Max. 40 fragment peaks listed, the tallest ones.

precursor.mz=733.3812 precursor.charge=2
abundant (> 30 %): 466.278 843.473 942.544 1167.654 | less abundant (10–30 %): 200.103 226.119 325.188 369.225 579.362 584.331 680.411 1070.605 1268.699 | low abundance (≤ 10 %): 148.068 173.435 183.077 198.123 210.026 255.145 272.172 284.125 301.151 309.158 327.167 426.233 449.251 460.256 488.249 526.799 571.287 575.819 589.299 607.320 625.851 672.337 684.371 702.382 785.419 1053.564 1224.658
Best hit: STRHLSGSSSPPPR (60%)
Precursor neutral mass: 1464.748 Da
Ion assignments: 272.172 is y2 +PR; 369.225 is y3 +P; 466.278 is y4 +P; 255.145 is y2-NH3; 449.251 is y4-NH3

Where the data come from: Organism(s): Mus musculus. Digestion protease: trypsin. The technique used to fragment the peptides was HCD.